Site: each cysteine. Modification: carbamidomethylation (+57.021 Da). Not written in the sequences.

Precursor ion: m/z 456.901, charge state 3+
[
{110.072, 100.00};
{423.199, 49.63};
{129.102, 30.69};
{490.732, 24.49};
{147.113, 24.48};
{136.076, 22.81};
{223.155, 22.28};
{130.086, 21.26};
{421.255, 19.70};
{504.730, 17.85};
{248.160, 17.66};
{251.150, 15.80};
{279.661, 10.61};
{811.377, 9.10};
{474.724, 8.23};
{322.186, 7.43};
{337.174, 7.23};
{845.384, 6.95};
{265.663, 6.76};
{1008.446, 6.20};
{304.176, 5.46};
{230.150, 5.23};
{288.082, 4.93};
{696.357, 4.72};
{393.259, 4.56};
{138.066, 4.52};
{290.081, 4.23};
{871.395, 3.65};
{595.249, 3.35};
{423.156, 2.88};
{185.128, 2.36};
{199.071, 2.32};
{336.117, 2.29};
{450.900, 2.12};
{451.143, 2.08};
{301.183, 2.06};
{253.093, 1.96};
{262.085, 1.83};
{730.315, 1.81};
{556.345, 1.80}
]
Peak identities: 110.072 [imm H], 129.102 [y(1)-H2O+], 130.086 [y(1)-NH3+], 136.076 [imm Y], 147.113 [y(1)+], 185.128 [int IA], 223.155 [a(2)+], 230.150 [y(2)-H2O+], 248.160 [y(2)+], 251.150 [b(2)+], 253.093 [int HD], 279.661 [b(5)++], 288.082 [int DGD], 304.176 [b(3)-H2O+], 322.186 [b(3)+], 336.117 [int GDY], 337.174 [b(6)++], 393.259 [a(4)+], 421.255 [b(4)+], 423.199 [b(8)++], 450.900 [parent-H2O+++], 451.143 [int DGDY], 474.724 [y(8)++], 504.730 [b(9)++], 696.357 [y(6)+], 811.377 [y(7)+], 845.384 [b(8)+], 1008.446 [b(9)+]
Top hit: HIAVHDGDYITK
Reliability: 0.99
Modifications: none
Elemental formula: C61H93N17O19
Calculated monoisotopic mass: 1367.6834 Da
Backbone bonds with an ion: 9 of 11
From protein: DNA-directed RNA polymerase subunit beta' (rpoC, Q9AAU1)
Species: Caulobacter vibrioides
Measured neutral mass: 1367.681 Da

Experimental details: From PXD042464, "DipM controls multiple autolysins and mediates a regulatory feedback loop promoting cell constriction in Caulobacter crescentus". The material is from Caulobacter vibrioides. Sample details: strain: NA1000 derivative; material: cells; extract: anti-FLAG co-immunoprecipitation after formaldehyde crosslinking. For digestion, trypsin was used. Instrument and fragmentation method: Q Exactive Plus, HCD.